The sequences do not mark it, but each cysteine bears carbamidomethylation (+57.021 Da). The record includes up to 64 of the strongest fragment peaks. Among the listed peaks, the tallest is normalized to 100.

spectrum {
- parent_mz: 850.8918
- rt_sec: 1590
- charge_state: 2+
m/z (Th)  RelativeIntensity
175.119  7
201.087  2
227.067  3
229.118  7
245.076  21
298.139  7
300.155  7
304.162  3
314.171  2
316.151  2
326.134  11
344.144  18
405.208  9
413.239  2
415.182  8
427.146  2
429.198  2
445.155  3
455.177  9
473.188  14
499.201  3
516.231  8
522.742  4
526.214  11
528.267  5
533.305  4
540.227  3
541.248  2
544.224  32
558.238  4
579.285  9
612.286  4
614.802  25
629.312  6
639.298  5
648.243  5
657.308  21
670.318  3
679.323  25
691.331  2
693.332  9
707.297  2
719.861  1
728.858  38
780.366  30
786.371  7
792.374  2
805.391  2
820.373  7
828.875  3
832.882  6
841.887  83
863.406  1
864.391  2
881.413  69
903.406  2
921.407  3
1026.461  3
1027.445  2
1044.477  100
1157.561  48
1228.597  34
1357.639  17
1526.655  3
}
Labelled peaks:
| m/z | ion |
|---|---|
| 175.119 | y1 +R |
| 304.162 | y2 +E |
| 405.208 | y3 +T |
| 533.305 | y4 +K |
| 693.332 | y5 +C |
| 780.366 | y6 +S |
| 881.413 | y7 +T |
| 1044.477 | y8 +Y |
| 522.742 | y8++ |
| 1157.561 | y9 +L |
| 579.285 | y9++ |
| 1228.597 | y10 +A |
| 614.802 | y10++ |
| 1357.639 | y11 +E |
| 679.323 | y11++ |
| 728.858 | y12++ +V |
| 786.371 | y13++ +D |
| 245.076 | b2 +ED |
| 344.144 | b3 +V |
| 473.188 | b4 +E |
| 544.224 | b5 +A |
| 657.308 | b6 +L |
| 820.373 | b7 +Y |
| 1526.655 | b13 |
| 863.406 | y7-H2O |
| 864.391 | y7-NH3 |
| 1026.461 | y8-H2O |
| 1027.445 | y8-NH3 |
| 670.318 | y11-H2O++ |
| 227.067 | b2-H2O |
| 326.134 | b3-H2O |
| 455.177 | b4-H2O |
| 526.214 | b5-H2O |
| 639.298 | b6-H2O |
| 903.406 | b8-H2O |
| 316.151 | a3 |
| 516.231 | a5 |
| 629.312 | a6 |
| 792.374 | a7 |
| 841.887 | precursor-H2O++ |
| 201.087 | EA internal |
| 229.118 | VE internal |
| 300.155 | VEA internal |
| 314.171 | EAL internal |
| 413.239 | VEAL internal |
| 415.182 | DVEA internal |
Leading candidate: EDVEALYTSCKTER
Estimated confidence: firm
Lower-ranked matches: none in contention
Modified residues: only the fixed ones
Molecular formula: C70H113N19O28S
Monoisotopic mass: 1699.7723 Da
Precursor mass error: -1.9 ppm
Explained intensity: 93%
Cleavages seen: 13 of 13
Precursor neutral mass: 1699.769 Da

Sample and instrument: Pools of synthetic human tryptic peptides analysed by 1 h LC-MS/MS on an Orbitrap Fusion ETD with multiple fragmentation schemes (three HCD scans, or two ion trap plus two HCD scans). Experimental condition: run type: standard. Method used for fragmentation: HCD. These are synthetic peptides, not a digest.